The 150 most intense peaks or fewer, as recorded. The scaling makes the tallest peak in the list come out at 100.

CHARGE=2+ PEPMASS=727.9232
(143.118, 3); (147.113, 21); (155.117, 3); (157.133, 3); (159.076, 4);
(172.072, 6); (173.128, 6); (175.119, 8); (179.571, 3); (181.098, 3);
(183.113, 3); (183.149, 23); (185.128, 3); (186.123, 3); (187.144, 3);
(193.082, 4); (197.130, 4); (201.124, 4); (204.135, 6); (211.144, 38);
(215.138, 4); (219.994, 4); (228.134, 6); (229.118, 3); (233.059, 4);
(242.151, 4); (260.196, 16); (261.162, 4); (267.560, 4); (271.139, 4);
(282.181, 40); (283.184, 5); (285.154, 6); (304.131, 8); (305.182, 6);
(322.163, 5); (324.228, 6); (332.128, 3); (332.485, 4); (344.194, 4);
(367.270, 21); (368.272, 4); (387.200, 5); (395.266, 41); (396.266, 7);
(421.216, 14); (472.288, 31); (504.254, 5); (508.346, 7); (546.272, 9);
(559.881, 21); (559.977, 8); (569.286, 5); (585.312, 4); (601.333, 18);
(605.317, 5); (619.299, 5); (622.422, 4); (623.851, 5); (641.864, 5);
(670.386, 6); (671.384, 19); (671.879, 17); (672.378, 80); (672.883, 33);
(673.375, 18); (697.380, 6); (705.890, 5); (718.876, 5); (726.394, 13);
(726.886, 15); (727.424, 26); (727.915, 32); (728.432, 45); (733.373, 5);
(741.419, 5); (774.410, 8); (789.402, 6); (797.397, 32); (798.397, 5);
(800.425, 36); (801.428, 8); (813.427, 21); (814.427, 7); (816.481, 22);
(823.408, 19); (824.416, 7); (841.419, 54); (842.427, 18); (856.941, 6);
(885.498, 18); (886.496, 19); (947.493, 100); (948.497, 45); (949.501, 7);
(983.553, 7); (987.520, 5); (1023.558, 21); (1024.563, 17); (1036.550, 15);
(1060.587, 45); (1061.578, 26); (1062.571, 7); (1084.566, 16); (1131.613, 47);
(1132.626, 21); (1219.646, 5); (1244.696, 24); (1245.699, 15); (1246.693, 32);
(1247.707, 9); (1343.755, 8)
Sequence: IPLAIFQAEPTVR
Certainty: very strong, 99%
Mods: none
Molecular formula: C68H111N17O18
Monoisotopic mass: 1453.8293 Da
Intensity explained: 40%
Bond coverage: 9 of 12
Source protein: DNA polymerase epsilon catalytic subunit A (POLE, Q07864)
Taxon: Homo sapiens
Neutral mass: 1453.832 Da
Interpreted peaks:
- 157.133: int. LA-CO
- 173.128: int. TV-CO
- 175.119: y1
- 183.113: int. TV-H2O
- 183.149: a2
- 185.128: int. LA
- 201.124: int. TV
- 211.144: b2
- 261.162: int. IF
- 282.181: int. PLA
- 283.184: int. PLA isotope
- 324.228: b3
- 367.270: a4
- 368.272: a4 isotope
- 395.266: b4
- 396.266: b4 isotope
- 472.288: y4
- 508.346: b5
- 601.333: y5
- 671.384: y12^2
- 800.425: y7
- 801.428: y7 isotope
- 947.493: y8
- 948.497: y8 isotope
- 949.501: y8 2nd isotope
- 983.553: b9
- 1060.587: y9
- 1131.613: y10
- 1132.626: y10 isotope
- 1244.696: y11
- 1245.699: y11 isotope

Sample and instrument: Sample origin: Homo sapiens. Recorded for this sample: strain: NB4; material: cells; medium: RPMI-1640; method: label-free nanoLC-MS/MS, Q Exactive, Top10 HCD. The peptide ions were fragmented by HCD.